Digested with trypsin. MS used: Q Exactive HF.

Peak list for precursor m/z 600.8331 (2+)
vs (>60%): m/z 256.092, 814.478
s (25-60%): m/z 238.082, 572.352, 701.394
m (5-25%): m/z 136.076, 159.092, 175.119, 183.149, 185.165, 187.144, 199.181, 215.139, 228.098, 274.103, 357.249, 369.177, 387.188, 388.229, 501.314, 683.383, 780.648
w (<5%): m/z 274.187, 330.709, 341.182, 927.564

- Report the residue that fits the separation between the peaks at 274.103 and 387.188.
  The spacing comes out at 113.085. That corresponds to leucine or isoleucine (L/I), residue mass 113.084.

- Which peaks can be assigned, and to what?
  y1 +R at 175.119, y2 +V at 274.187, y3 +N at 388.229, y4 +L at 501.314, y5 +A at 572.352, y6 +E at 701.394, y7 +L at 814.478, y8 +I at 927.564, b3 +(ac)-GSS at 274.103, b4 +I at 387.188, y6-H2O at 683.383, b3-H2O at 256.092, b4-H2O at 369.177

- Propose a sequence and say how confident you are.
  (ac)-GSSILEALNVR (confidence 0.99)